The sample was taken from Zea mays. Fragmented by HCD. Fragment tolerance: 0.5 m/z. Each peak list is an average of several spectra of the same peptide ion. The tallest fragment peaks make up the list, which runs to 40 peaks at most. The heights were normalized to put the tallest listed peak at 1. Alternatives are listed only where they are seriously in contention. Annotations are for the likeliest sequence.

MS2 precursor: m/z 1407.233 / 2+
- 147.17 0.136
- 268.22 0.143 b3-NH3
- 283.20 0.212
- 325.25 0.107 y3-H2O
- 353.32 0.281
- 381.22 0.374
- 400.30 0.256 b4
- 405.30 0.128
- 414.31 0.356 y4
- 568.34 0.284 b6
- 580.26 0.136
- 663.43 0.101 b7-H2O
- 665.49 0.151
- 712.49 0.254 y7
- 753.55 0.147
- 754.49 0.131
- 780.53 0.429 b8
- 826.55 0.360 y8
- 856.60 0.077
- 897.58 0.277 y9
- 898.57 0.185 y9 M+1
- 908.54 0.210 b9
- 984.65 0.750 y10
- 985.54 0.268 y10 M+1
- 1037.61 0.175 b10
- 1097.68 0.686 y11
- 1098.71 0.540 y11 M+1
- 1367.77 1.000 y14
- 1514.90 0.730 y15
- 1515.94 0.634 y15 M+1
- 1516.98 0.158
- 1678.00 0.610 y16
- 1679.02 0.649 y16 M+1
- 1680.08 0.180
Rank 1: ANVDPALVQEVYFGNVLSANLGQAPAR - high
Modifications: none | Chemical formula: C125H197N35O39 | Calculated monoisotopic mass: 2812.4508 Da | Backbone bonds with an ion: 14 of 26